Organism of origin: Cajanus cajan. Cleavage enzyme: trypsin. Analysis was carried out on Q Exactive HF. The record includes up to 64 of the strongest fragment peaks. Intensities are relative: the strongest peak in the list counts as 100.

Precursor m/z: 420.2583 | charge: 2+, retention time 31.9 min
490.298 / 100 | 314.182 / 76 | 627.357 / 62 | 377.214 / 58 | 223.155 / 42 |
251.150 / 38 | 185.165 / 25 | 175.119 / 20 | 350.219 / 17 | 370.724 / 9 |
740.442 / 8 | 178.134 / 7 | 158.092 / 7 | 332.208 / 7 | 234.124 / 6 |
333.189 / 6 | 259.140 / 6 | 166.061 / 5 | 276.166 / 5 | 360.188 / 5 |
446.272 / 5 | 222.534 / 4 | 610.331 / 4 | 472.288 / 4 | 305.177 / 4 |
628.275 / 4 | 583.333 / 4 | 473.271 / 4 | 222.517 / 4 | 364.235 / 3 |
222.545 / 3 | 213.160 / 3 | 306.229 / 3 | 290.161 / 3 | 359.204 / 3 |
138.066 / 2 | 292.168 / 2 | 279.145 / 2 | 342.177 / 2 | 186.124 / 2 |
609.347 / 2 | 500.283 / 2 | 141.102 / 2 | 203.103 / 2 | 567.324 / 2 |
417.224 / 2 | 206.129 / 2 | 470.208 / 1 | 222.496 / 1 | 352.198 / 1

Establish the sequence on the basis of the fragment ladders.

For the precursor at m/z 420.2583 in charge state 2+, the neutral mass is 838.502 Da.

Beginning at water plus a proton (19.018), read the y ions from the C-terminus:
y1 175.119: +156.101 = R
y2 276.166: +101.047 = T
y3 377.214: +101.048 = T
y4 490.298: +113.084 = L/I
y5 627.357: +137.059 = H
y6 740.442: +113.085 = L/I
Mass difference, last y ion to MH+: 99.07 = V

From a start of one proton (1.007), the b ions read from the N-terminal end:
b2 213.160: +212.153 = a gap, perhaps L/I + V
b3 350.219: +137.059 = H

For the matched peptide, VLHITTR, the calculated mass is 838.502 Da. The masses do not tell L from I, so that choice is not read from the ladders.

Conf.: 0.99
Fragment ions: 490.30: y4; 314.18: y5^2; 627.36: y5; 377.21: y3; 223.16: int(LH-CO); 251.15: int(LH); 185.17: a2; 175.12: y1; 350.22: b3; 370.72: y6^2; 740.44: y6; 158.09: y1-NH3; 332.21: b3-H2O; 259.14: y2-NH3; 276.17: y2; 360.19: y3-NH3; 610.33: y5-NH3; 472.29: y4-H2O; 305.18: y5-H2O^2; 473.27: y4-NH3; 364.24: int(LHI); 213.16: b2; 359.20: y3-H2O; 609.35: y5-H2O; 203.10: int(TT); 352.20: int(HIT)